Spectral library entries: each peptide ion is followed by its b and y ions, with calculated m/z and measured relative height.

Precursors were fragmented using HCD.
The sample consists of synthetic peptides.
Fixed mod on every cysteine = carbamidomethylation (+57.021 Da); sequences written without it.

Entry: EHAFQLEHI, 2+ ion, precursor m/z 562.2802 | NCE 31
267.11 100 b2
269.16 87 y2
338.15 58 b3
398.20 22 y3
496.73 23 b8^2
497.76 42 y8^2
511.29 46 y4
726.36 41 b6
786.41 59 y6
857.45 70 y7

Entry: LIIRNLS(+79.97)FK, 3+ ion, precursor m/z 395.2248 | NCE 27
147.11 100 y1
227.18 53 b2
294.18 33 y2
461.18 7 y3
479.25 48 y7^2
535.79 12 y8^2
610.40 16 b5

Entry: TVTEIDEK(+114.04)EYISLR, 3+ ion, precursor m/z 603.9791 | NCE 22
175.12 2 y1
201.12 27 b2
302.17 3 b3
326.19 1 y5^2
375.24 10 y3
431.21 2 b4
488.32 7 y4
511.79 2 y7^2
544.30 1 b5
576.31 2 y8^2
580.28 1 b9^2
633.82 5 y9^2
651.38 9 y5
690.36 11 y10^2
754.88 6 y11^2
780.43 5 y6
805.41 100 y12^2
854.94 1 y13^2
1022.56 1 y7
1266.63 2 y9

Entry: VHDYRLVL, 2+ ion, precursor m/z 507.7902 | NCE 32
132.10 4 y1
237.13 30 b2
336.17 4 b5^2
352.16 5 b3
392.71 21 b6^2
442.24 6 b7^2
458.26 100 y7^2
500.36 2 y4
663.42 33 y5
671.33 1 b5
778.45 80 y6
784.41 4 b6
883.48 2 b7
915.50 7 y7

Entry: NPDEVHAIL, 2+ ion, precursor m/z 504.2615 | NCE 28
132.10 78 y1
212.10 16 b2
245.19 38 y2
346.65 37 b6^2
382.17 65 b7^2
447.24 100 y8^2
453.28 11 y4
681.39 11 y6
692.30 9 b6
763.34 37 b7
796.42 28 y7
876.42 21 b8

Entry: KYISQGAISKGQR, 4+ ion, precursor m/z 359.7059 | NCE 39
175.12 42 y1
244.65 5 y4^2
288.17 12 y5^2
292.17 8 b2
303.18 4 y2
344.71 6 y6^2
360.20 100 y3
380.23 2 y7^2
405.25 12 b3
408.74 2 y8^2
488.29 19 y4
492.28 4 b4
575.33 62 y5
688.41 7 y6

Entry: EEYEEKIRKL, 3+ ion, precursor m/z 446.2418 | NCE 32
132.10 8 y1
259.09 10 b2
260.20 9 y2
265.19 2 y4^2
329.24 19 y5^2
393.76 34 y6^2
416.30 39 y3
422.16 6 b3
458.28 38 y7^2
529.38 57 y4
539.82 100 y8^2
603.31 17 b9^2
604.34 11 y9^2
657.48 37 y5
786.52 45 y6
915.56 18 y7

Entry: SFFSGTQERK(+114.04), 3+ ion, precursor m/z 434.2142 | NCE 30
131.08 6 y1^2
235.11 100 b2
261.16 12 y1
337.68 4 y4^2
382.18 6 b3
388.21 27 y5^2
416.72 12 y6^2
417.26 19 y2
460.23 22 y7^2
469.21 1 b4
533.77 12 y8^2
546.30 41 y3
674.36 54 y4
775.41 37 y5
832.43 77 y6
919.46 55 y7

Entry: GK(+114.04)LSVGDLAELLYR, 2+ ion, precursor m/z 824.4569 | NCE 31
175.12 7 y1
300.17 33 b2
338.18 14 y2
413.25 32 b3
451.27 11 y3
500.28 12 b4
564.35 12 y4
599.35 22 b5
656.37 4 b6
693.39 10 y5
764.43 17 y6
771.40 3 b7
795.95 5 y13^2
877.51 21 y7
992.54 12 y8
1049.56 100 y9
1148.63 34 y10
1235.66 74 y11
1310.73 2 b12
1348.75 49 y12

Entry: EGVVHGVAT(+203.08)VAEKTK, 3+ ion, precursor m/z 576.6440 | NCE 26
147.11 8 y1
248.16 43 y2
286.14 55 b3
338.21 17 y6^2
376.26 40 y3
385.21 12 b4
505.30 17 y4
522.27 100 b5
576.80 84 b10^2
672.36 50 y11^2
675.40 21 y6
678.36 38 b7
740.89 50 b13^2
749.39 20 b8

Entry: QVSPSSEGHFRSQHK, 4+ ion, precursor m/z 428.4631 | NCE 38
147.11 64 y1
167.09 16 y4^3
228.13 16 b2
284.17 40 y2
315.17 18 b3
401.72 8 y6^2
404.86 6 b11^3
466.23 14 y12^3
495.24 6 y13^3
498.76 58 y8^2
499.26 36 y4
528.26 6 y14^3
563.28 50 y9^2
606.79 50 b11^2
650.31 100 b12^2
655.36 16 y5
698.84 10 y12^2
714.34 16 b13^2
802.43 44 y6
939.49 6 y7
996.51 18 y8
1125.55 8 y9